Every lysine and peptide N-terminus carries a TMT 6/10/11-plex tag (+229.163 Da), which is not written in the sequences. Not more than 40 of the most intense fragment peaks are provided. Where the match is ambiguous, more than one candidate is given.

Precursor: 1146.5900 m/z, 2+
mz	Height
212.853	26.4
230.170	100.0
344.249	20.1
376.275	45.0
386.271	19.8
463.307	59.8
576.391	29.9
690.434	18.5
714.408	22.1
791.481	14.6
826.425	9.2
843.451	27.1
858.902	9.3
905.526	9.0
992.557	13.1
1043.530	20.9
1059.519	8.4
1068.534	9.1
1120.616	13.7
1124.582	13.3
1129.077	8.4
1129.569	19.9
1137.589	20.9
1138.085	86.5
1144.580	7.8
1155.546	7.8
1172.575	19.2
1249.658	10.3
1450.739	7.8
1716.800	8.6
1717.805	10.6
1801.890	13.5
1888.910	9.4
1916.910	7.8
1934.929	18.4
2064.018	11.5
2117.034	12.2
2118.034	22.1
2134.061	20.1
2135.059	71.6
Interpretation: RQAEEAEEQSNTNLSK
Conf.: 0.99
Alternative assignments: -
Intensity explained: 68%
Bonds covered: 12 of 15
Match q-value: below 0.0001
Neutral mass: 2291.165 Da
Order taken from the database: Q2-E4, A6-E7
Interpreted peaks:
230.170  tag ion
1138.085  p-17^2+
463.307  y2
376.275  y1
576.391  y3
843.451  b5
714.408  b4
1043.530  b7
1137.589  p-18^2+
386.271  b1
1172.575  b8
690.434  y4
791.481  y5
1120.616  y8
992.557  y7
1717.805  b13 13C
1249.658  y9
1888.910  y15-18
858.902  b13^2+
826.425  b5-17
905.526  y6
1716.800  b13
1144.580  a8
1155.546  b8-17
1916.910  b15

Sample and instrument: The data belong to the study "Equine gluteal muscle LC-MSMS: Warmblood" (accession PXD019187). The sample derives from Equus caballus. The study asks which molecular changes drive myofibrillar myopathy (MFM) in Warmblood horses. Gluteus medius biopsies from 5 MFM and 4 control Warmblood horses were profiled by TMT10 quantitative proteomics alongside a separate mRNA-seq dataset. Digestion was done with trypsin. The instrument used was Q Exactive HF.